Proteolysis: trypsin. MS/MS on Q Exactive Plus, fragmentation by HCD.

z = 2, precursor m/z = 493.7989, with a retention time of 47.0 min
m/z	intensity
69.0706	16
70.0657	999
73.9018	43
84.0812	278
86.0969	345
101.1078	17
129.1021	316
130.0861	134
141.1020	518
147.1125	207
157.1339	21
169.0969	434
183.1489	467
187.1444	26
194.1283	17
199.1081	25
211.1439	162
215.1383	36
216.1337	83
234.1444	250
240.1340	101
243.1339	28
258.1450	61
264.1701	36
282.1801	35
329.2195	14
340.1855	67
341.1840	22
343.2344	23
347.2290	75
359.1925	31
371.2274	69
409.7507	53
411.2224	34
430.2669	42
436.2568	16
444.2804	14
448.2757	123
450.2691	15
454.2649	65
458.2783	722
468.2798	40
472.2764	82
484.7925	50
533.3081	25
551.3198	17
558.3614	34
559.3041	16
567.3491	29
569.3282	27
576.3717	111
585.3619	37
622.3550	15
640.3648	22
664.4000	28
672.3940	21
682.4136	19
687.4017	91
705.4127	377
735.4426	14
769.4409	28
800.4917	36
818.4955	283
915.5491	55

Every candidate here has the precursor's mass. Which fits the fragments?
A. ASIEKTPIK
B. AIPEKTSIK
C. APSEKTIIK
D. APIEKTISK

D, that is, APIEKTISK. Matched b and y ions stand at 3 for A, 10 for B, 6 for C and 14 for D.

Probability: 99%
Annotation: 147.1125 [y1], 234.1444 [y2], 347.2290 [y3], 448.2757 [y4], 576.3717 [y5], 705.4127 [y6], 818.4955 [y7], 409.7507 [y7^2], 915.5491 [y8], 458.2783 [y8^2], 169.0969 [b2], 282.1801 [b3], 411.2224 [b4], 640.3648 [b6], 129.1021 [y1-H2O], 130.0861 [y1-NH3], 216.1337 [y2-H2O], 329.2195 [y3-H2O], 430.2669 [y4-H2O], 558.3614 [y5-H2O], 687.4017 [y6-H2O], 800.4917 [y7-H2O], 264.1701 [b3-H2O], 622.3550 [b6-H2O], 735.4426 [b7-H2O], 141.1020 [a2], 484.7925 [prec-H2O^2], 183.1489 [int PI-CO], 187.1444 [int TI-CO], 211.1439 [int PI], 215.1383 [int TI], 240.1340 [int EK-H2O], 243.1339 [int IE], 258.1450 [int EK], 340.1855 [int PIE], 341.1840 [int EKT-H2O], 343.2344 [int KTI], 359.1925 [int EKT], 371.2274 [int IEK], 468.2798 [int PIEK], 472.2764 [int IEKT], 569.3282 [int PIEKT], 682.4136 [int PIEKTI], 70.0657 [imm. P], 84.0812 [imm. K-NH3], 86.0969 [imm. L/I], 101.1078 [imm. K]